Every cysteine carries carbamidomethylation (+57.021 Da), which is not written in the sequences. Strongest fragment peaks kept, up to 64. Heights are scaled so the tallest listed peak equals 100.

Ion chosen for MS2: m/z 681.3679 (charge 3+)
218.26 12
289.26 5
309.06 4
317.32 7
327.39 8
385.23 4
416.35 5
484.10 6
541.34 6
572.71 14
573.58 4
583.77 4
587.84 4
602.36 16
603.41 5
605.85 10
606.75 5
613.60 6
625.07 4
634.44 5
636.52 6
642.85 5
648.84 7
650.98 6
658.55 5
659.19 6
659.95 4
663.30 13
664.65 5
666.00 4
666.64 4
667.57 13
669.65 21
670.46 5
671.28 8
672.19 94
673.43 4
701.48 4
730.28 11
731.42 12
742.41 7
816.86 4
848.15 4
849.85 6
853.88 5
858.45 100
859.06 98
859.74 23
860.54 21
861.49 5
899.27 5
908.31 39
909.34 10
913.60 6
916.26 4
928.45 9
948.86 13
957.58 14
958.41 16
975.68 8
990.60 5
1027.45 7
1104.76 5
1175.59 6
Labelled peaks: -
Best hit: no reliable match
Precursor neutral mass: 2041.082 Da

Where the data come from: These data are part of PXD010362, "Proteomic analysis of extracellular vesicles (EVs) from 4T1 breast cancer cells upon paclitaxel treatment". The sample was taken from Mus musculus. Conditions of this sample: strain: 4T1; material: extracellular vesicles; treatment: paclitaxel; time: 72 h; medium: EV-depleted medium with 5% FBS. Instrument for these spectra: LTQ Orbitrap Elite. Expect fragment mass errors of up to 0.5 m/z.